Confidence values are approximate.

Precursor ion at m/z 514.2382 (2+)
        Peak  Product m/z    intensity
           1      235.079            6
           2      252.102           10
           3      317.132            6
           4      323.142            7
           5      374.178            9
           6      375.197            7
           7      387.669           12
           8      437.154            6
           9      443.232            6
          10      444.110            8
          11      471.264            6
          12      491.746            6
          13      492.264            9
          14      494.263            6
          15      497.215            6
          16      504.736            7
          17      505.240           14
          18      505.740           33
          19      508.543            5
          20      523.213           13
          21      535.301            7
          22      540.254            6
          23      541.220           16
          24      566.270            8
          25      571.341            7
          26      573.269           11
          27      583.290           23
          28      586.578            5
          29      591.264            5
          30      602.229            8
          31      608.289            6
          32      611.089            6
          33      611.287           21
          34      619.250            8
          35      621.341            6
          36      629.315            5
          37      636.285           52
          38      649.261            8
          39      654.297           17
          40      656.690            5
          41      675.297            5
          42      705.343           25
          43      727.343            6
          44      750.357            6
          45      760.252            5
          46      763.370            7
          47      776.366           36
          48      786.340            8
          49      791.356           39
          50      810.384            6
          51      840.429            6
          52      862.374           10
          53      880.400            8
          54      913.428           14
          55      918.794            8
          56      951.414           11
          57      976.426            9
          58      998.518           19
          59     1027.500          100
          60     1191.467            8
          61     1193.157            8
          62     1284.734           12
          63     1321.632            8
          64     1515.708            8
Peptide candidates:
* NHAMSIHAF (confidence 99%)
Monoisotopic mass: 1026.4705 Da
Mass error: -8.4 ppm
Matched intensity: 37%
Backbone bonds with an ion: 7 of 8
Source protein: BBSome complex member BBS2 (BBS2, Q9BXC9)
Position in protein: 242-250
Protein's organism: Homo sapiens
Observed mass: 1026.462 Da
Order taken from the database: M4-S5
Interpreted peaks:
ion	m/z
b6-H2O+	636.285
b7+	791.356
y7+	776.366
y6+	705.343
b6+	654.297
b5+	541.220
y8+	913.428
prec-H2O++	505.240
b5-H2O+	523.213
b7-NH3++	387.669
b2+	252.102
b8+	862.374
y3+	374.178
b3+	323.142
a7+	763.370
b4-NH3+	437.154
b2-NH3+	235.079

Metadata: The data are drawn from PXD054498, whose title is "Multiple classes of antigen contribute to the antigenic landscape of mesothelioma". The sample originates from Homo sapiens. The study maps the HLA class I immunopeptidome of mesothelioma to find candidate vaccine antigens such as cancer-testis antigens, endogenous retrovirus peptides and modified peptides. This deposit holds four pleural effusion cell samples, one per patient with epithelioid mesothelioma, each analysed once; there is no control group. Recorded for this sample: material: pleural effusion cells; clinical group: epithelioid malignant pleural mesothelioma; extract: HLA class I peptides (W6/32 immunoprecipitation). Measurement was carried out with no protease digestion. The experiment used Bruker Daltonics timsTOF series as its mass spectrometer.